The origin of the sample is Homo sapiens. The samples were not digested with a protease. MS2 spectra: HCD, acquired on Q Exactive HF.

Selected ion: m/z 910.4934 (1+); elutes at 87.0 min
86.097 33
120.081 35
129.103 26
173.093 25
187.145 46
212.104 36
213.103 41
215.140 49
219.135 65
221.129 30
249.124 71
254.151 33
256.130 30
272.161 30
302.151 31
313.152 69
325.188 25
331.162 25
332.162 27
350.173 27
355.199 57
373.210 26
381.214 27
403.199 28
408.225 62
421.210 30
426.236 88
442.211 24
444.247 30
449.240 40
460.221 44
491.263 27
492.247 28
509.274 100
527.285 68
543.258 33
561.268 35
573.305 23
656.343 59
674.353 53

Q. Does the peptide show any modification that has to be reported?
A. None to report.

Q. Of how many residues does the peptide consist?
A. Residue count: 9.

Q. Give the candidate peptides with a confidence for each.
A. TLGTATFTV, near certain, 99%

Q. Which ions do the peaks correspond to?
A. L/I immonium = 86.097; F immonium = 120.081; a2 = 187.145; b2 = 215.140; y2 = 219.135; b3 = 272.161; int. GTAT = 331.162; int. TFT-H2O = 332.162; int. TFT = 350.173; b4-H2O = 355.199; b4 = 373.210; int. TATF = 421.210; b5-H2O = 426.236; b5 = 444.247; y4-H2O = 449.240; b6-H2O = 527.285; b7-H2O = 674.353

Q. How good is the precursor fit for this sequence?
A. The calculated value is m/z 910.4880, and the resulting error is +5.9 ppm.

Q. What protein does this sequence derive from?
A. Cytosolic phospholipase A2 (PLA2G4A, P47712), residues 101 to 109.

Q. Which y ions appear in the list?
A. y2.